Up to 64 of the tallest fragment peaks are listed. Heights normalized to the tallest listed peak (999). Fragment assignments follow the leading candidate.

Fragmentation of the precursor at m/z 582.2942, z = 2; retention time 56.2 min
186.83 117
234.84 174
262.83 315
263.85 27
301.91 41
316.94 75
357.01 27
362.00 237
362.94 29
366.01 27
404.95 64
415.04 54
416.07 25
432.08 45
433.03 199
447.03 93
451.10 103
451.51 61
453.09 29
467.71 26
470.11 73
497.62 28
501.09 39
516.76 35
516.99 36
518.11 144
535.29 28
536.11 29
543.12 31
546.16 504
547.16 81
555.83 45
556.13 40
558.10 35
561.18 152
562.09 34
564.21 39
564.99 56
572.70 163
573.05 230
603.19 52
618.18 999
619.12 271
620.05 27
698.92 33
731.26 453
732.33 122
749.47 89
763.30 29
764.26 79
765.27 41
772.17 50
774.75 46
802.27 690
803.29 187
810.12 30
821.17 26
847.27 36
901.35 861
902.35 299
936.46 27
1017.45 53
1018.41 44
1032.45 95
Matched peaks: y3+ +GIK = 316.94; y4+ +D = 432.08; y5+ +E = 561.18; y6+ +G = 618.18; y7+ +L = 731.26; y8+ +A = 802.27; y9+ +V = 901.35; y9++ = 451.10; y10+ +M = 1032.45; y10++ = 516.76; b2+ +MM = 262.83; b3+ +V = 362.00; b4+ +A = 433.03; b5+ +L = 546.16; b6+ +G = 603.19; b8+ +ED = 847.27; b10+ +GI = 1017.45; y5-H2O+ = 543.12; a2+ = 234.84; a5+ = 518.11; p-H2O++ = 573.05; b3+ 13C = 362.94; b5+ 13C = 547.16; y5+ 13C = 562.09; y6+ 13C = 619.12; y7+ 13C = 732.33; y8+ 13C = 803.29; y9+ 13C = 902.35
Matches: {"MMVALGEDGIK": "99%"}
Intensity explained: 79%
Cleavages seen: 9 of 10
Measured neutral mass: 1162.574 Da
Termini: one end was not made by the enzyme

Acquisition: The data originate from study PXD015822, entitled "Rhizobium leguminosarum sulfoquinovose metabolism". organism=Rhizobium cf. leguminosarum. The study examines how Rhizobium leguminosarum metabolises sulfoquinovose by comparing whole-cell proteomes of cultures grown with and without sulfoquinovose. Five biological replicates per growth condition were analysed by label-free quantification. Sample conditions: material: whole cell lysate; treatment: sulfoquinovose. The digestion used trypsin. MS2 spectra: CID, acquired on LTQ Orbitrap Elite. Fragment tolerance: 0.5 m/z.